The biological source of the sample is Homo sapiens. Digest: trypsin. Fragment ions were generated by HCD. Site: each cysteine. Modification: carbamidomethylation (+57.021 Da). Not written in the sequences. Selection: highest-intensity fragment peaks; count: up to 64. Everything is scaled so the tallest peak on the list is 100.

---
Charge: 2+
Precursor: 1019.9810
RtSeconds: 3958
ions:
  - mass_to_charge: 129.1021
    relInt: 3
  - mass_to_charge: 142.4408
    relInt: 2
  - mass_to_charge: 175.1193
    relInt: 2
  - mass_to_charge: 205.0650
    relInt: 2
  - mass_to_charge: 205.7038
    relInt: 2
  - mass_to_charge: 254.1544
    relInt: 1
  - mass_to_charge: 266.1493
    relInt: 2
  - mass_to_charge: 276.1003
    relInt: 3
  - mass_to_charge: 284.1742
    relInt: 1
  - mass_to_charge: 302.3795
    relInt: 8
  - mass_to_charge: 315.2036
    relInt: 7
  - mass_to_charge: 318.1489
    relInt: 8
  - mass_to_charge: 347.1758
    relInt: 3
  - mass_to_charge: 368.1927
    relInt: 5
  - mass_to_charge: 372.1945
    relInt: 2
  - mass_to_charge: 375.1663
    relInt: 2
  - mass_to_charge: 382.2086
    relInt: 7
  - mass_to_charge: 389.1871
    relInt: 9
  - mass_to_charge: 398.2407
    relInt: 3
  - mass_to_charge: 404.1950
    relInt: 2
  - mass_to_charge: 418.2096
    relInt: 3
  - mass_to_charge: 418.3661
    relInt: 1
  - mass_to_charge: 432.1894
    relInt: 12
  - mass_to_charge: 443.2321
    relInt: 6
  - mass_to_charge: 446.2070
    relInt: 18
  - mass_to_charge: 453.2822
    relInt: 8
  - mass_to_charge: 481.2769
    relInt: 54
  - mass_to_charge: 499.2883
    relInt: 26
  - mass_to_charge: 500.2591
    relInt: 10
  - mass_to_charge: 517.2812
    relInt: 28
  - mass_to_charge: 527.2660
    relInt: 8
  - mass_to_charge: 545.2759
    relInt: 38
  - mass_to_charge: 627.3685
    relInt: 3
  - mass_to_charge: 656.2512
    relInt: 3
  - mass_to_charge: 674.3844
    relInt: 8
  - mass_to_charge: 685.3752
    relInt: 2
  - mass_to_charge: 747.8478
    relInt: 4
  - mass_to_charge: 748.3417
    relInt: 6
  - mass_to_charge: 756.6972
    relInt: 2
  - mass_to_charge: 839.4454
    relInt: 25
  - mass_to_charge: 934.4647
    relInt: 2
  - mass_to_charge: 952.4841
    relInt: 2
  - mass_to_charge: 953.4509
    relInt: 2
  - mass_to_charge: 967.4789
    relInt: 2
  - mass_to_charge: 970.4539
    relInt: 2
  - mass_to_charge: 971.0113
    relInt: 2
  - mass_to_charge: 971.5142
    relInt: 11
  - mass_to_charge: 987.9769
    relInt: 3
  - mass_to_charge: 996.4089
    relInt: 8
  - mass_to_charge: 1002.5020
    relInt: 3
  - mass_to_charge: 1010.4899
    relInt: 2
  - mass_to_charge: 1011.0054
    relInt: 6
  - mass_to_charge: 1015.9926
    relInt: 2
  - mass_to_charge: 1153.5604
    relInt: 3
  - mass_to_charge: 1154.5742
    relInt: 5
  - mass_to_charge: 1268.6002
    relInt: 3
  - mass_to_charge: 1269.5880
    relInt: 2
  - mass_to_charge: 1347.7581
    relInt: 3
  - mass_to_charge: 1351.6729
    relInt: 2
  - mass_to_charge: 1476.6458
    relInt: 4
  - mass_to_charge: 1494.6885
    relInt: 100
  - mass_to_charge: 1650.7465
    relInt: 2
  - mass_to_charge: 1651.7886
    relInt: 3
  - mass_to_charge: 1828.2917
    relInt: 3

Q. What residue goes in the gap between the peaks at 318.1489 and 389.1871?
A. The peaks are 71.0382 apart, matching alanine (A) with residue mass 71.0371.

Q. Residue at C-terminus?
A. Lysine (K).

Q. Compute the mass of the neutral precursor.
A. The expression (m/z − 1.00728) × 2 evaluates to 2037.947 Da.

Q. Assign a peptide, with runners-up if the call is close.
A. LGM[Oxidation]AGVPEDGEQPGWPSPAK
Match confidence: very strong, 99%

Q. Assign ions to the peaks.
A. 129.1021: y1-H2O, 205.0650: internal GM[Oxidation], 276.1003: internal GM[Oxidation]A, 315.2036: y3, 318.1489: b3, 382.2086: b5-CH4SO, 389.1871: b4, 418.2096: a5, 446.2070: b5, 481.2769: y5-H2O, 499.2883: y5, 517.2812: a6, 527.2660: b6-H2O, 545.2759: b6, 656.2512: internal PEDGEQ, 747.8478: y14²⁺, 839.4454: y8, 987.9769: precursor-CH4SO²⁺, 1153.5604: y11, 1268.6002: y12, 1494.6885: y14

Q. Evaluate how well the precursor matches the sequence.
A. The expected m/z is 1019.9806, making the error +0.4 ppm.

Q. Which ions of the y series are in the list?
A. y3, y5, y8, y11, y12 and y14.

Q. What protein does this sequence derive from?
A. Tyrosine-protein kinase ABL2 (ABL2, P42684), residues 899 to 918.

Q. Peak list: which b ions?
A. b3, b4, b5 and b6.